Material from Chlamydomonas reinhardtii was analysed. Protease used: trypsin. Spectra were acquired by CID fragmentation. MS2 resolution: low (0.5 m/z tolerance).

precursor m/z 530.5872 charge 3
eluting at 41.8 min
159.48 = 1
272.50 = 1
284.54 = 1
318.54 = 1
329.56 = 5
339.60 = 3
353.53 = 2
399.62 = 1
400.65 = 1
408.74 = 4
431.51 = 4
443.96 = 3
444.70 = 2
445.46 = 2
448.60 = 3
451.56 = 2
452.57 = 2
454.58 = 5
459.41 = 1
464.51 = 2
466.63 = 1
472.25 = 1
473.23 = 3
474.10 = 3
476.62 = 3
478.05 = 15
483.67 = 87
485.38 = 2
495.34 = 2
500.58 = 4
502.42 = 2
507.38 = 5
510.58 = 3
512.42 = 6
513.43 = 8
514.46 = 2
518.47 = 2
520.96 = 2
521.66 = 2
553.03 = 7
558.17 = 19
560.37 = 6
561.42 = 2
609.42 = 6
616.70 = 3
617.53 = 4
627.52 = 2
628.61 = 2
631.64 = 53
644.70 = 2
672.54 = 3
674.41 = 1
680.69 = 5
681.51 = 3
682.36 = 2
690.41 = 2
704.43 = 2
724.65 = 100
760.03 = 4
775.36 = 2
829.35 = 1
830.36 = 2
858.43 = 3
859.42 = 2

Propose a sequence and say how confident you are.
AAWFDLAGSSGGASHR (99%)

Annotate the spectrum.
{"y10++": 443.96, "y12++": 558.17, "y13++": 631.64, "y14++": 724.65, "y14+++": 483.67, "y15++": 760.03, "y14-NH3+++": 478.05}

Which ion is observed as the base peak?
The m/z 724.65 peak is y14++, meaning the last 14 residues (WFDLAGSSGGASHR), charge 2+.

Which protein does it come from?
Misato Segment II tubulin-like domain-containing protein (CHLRE_01g043700v5, A0A2K3E7N0), residues 66 to 81.

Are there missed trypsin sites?
None present.

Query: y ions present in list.
y10, y12, y13, y14 and y15.